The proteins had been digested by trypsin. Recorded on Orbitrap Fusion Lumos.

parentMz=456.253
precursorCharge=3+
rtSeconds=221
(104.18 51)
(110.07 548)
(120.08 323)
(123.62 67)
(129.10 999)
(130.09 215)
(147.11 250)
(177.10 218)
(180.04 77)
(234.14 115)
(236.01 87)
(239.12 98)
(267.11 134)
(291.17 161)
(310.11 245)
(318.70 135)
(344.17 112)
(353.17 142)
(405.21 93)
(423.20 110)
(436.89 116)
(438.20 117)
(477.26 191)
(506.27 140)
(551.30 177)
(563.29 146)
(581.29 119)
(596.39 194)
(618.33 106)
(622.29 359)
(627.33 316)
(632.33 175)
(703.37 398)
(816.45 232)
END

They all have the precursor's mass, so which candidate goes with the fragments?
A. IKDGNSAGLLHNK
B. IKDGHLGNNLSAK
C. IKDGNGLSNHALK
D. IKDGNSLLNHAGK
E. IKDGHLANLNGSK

Chosen: E (IKDGHLANLNGSK).

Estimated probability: 99%
Assigned peaks: {"129.10": "y1-H2O", "110.07": "imm(H)", "703.37": "y7", "627.33": "y12 2+", "147.11": "y1", "310.11": "internal DGH", "816.45": "y8", "130.09": "y1-NH3", "477.26": "y9 2+", "551.30": "b5", "632.33": "y6", "291.17": "y3", "563.29": "y11 2+", "234.14": "y2", "423.20": "internal DGHL", "618.33": "y12-H2O 2+", "405.21": "y4"}